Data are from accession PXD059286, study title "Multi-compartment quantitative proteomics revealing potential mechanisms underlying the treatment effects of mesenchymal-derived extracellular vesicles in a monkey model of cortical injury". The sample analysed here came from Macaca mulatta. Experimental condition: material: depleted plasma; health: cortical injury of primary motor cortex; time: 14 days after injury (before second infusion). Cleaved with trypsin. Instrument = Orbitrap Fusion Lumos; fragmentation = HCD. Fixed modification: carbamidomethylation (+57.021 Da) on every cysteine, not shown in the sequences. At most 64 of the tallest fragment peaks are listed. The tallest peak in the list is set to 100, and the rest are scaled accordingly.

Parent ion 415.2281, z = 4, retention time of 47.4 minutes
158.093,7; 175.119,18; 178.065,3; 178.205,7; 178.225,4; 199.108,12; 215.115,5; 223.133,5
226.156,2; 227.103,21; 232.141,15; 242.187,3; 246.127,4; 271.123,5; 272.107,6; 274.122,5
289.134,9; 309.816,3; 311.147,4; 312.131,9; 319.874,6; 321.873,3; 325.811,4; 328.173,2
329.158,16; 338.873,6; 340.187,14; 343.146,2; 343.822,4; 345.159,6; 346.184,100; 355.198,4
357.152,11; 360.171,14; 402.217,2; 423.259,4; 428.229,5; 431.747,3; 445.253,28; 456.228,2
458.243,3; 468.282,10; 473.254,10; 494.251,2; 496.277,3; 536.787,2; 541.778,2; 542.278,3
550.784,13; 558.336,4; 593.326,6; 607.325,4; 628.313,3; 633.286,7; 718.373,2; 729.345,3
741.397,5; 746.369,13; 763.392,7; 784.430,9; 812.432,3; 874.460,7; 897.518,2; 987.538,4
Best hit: CKALCLKPELVNGR
Estimated probability: 0.50
Next best: CKALCLKPEIVNGR (0.50)
The sequence fits with Ile and with Leu.
Measured neutral mass: 1656.883 Da
Matched peaks (top candidate):
158.093,7 (y1-NH3); 175.119,18 (y1); 178.065,3 (?); 178.205,7 (?); 178.225,4 (?); 199.108,12 (internal-PE-CO); 215.115,5 (y2-NH3); 223.133,5 (y4^2)
226.156,2 (internal-KP); 227.103,21 (internal-PE); 232.141,15 (y2); 242.187,3 (internal-LK); 246.127,4 (internal-LC-CO); 271.123,5 (b2-H2O); 272.107,6 (b2-NH3); 274.122,5 (internal-LC)
289.134,9 (b2); 309.816,3 (?); 311.147,4 (?); 312.131,9 (?); 319.874,6 (?); 321.873,3 (?); 325.811,4 (?); 328.173,2 (y3-H2O)
329.158,16 (y3-NH3); 338.873,6 (?); 340.187,14 (internal-PEL); 343.146,2 (b3-NH3); 343.822,4 (?); 345.159,6 (internal-ALC); 346.184,100 (y3); 355.198,4 (internal-KPE)
357.152,11 (?); 360.171,14 (b3); 402.217,2 (internal-CLK); 423.259,4 (?); 428.229,5 (y4-NH3); 431.747,3 (?); 445.253,28 (y4); 456.228,2 (b4-NH3)
458.243,3 (internal-ALCL); 468.282,10 (internal-LKPE); 473.254,10 (b4); 494.251,2 (?); 496.277,3 (?); 536.787,2 (?); 541.778,2 (b9-H2O^2); 542.278,3 (b9-H2O^2 isotope)
550.784,13 (b9^2); 558.336,4 (y5); 593.326,6 (y10^2); 607.325,4 (b10^2); 628.313,3 (?); 633.286,7 (b5); 718.373,2 (a6); 729.345,3 (b6-NH3)
741.397,5 (?); 746.369,13 (b6); 763.392,7 (?); 784.430,9 (y7); 812.432,3 (?); 874.460,7 (b7); 897.518,2 (?); 987.538,4 (?)